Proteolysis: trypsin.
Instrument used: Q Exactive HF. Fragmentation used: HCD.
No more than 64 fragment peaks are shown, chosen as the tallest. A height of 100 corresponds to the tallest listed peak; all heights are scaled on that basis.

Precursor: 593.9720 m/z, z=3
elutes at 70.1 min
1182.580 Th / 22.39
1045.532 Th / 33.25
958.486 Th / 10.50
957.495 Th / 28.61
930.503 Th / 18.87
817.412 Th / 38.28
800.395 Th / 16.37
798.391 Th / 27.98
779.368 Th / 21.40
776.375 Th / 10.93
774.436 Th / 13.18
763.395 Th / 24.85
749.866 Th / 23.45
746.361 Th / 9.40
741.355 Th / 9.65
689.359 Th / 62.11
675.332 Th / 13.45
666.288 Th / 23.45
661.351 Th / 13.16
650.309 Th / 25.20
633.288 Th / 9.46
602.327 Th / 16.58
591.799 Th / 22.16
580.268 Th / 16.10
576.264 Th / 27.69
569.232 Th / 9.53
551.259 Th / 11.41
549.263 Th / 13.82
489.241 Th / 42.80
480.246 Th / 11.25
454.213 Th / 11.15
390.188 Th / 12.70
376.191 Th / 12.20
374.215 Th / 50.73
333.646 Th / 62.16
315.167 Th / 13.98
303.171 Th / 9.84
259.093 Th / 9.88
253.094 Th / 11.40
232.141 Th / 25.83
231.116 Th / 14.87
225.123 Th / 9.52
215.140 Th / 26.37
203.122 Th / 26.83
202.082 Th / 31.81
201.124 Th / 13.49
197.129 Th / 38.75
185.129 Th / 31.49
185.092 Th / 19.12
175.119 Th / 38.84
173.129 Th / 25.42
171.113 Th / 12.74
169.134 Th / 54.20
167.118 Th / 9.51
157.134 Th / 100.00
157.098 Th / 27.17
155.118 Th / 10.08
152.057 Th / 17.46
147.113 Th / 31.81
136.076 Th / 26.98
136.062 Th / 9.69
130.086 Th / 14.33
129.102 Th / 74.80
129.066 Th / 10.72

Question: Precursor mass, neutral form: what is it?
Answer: 1778.894 Da; that is (m/z − 1.00728) times 3.

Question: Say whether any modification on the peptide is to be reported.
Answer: No, there is none to report.

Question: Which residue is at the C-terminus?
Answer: Arginine, symbol R.

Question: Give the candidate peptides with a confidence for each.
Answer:
  ALPSTQHDIQSLDAQR (very strong, 99%)

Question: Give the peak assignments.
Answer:
| m/z | ion |
|---|---|
| 157.13 | a(2) |
| 689.36 | y(6) |
| 374.22 | y(3) |
| 489.24 | y(4) |
| 175.12 | y(1) |
| 817.41 | y(7) |
| 1045.53 | y(9) |
| 185.13 | b(2) |
| 798.39 | y(14)^2+ |
| 666.29 | internal-PSTQHD |
| 749.87 | y(13)^2+ |
| 1182.58 | y(10) |
| 591.80 | y(10)^2+ |
| 930.50 | y(8) |
| 602.33 | y(5) |
| 800.40 | y(7)-NH3 |
| 551.26 | internal-PSTQH |
| 741.36 | y(13)-NH3^2+ |
| 167.12 | b(2)-H2O |

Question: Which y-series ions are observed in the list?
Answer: y1, y3, y4, y5, y6, y7, y8, y9, y10, y13 and y14.

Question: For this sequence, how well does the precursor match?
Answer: Expected m/z 593.9710; deviation +1.7 ppm.